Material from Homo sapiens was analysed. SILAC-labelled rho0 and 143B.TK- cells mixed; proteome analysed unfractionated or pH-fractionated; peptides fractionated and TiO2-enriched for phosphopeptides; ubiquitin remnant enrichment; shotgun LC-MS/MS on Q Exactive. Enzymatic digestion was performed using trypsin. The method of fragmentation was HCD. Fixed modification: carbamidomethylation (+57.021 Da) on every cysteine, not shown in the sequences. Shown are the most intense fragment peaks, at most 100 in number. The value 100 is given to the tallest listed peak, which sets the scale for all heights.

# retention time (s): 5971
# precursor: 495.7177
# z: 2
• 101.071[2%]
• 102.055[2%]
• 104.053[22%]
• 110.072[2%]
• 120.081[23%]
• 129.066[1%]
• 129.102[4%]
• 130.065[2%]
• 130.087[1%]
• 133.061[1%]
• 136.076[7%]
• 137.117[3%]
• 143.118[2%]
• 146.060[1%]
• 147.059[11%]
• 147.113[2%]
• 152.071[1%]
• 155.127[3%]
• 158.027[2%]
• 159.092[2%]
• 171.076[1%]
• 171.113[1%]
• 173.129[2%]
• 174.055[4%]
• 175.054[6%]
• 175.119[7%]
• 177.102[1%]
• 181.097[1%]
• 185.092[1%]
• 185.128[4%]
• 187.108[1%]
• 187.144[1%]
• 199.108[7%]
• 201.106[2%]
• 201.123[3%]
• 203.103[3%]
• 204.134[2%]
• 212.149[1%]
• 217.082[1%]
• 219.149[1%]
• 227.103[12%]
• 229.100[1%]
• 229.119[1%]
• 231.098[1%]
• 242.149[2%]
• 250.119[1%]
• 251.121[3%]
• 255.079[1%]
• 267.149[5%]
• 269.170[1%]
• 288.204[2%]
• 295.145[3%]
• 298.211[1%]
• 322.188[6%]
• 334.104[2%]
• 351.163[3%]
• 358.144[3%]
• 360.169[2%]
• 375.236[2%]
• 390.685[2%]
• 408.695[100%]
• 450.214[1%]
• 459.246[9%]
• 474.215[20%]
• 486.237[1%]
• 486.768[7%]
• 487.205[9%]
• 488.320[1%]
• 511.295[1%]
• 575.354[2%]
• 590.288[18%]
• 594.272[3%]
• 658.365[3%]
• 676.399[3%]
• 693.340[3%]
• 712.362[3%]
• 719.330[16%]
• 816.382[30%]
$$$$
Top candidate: [+43.0058]-MPEMHFR
Estimated confidence: 99%
Molecular formula: C42H63N13O11S2 | Mass error: -0.3 ppm | Intensity explained: 67% | Protein's organism: Homo sapiens | Observed mass: 989.421 Da
Annotated peaks:
- y1 +R, 175.119
- y2 +F, 322.188
- y3 +H, 459.246
- y4 +M, 590.288
- y5 +E, 719.330
- y5(2+), 360.169
- y6 +P, 816.382
- y6(2+), 408.695
- b1 +[+43.0058]-M, 175.054
- y5-18(2+), 351.163
- a1, 147.059
- precursor-17(2+), 487.205
- int. PE-28, 199.108
- int. PE, 227.103
- int. PEM, 358.144
- imm(E), 102.055
- imm(M), 104.053
- imm(H), 110.072
- imm(F), 120.081